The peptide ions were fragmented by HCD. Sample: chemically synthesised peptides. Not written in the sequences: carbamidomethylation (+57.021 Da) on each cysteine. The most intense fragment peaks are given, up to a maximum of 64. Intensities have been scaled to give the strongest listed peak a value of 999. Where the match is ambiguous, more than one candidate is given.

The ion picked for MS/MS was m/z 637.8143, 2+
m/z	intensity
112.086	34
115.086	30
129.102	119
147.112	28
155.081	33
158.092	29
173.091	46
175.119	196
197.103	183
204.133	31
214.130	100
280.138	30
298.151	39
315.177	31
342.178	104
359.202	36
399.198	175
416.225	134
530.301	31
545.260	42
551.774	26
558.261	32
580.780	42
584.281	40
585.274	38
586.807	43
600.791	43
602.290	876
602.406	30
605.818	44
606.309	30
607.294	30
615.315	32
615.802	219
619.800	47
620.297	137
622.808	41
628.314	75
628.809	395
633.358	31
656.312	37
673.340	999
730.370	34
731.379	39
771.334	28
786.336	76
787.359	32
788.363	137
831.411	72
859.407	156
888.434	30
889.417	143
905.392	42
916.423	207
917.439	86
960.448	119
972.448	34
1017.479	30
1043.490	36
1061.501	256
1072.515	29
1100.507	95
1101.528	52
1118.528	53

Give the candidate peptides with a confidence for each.
GRTATDAWGPSR
Match confidence: 99%

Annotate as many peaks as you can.
175.119 y1, 359.202 y3, 416.225 y4, 788.363 y7, 889.417 y8, 960.448 y9, 1061.501 y10, 214.130 b2, 315.177 b3, 602.290 b6, 859.407 b8, 916.423 b9, 1100.507 b11, 158.092 y1-NH3, 342.178 y3-NH3, 399.198 y4-NH3, 771.334 y7-NH3, 1043.490 y10-H2O, 600.791 y11-NH3++, 197.103 b2-NH3, 298.151 b3-NH3, 584.281 b6-H2O, 831.411 a8, 888.434 a9, 1072.515 a11, 628.809 parent-H2O++, 155.081 int GP, 173.091 int TA, 112.086 immonium R-NH3

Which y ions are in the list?
y1, y3, y4, y7, y8, y9 and y10.

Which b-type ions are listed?
b2, b3, b6, b8, b9 and b11.

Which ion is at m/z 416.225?
m/z: 416.225 | Ion: y4 | Description: the last 4 residues (GPSR), charge 1+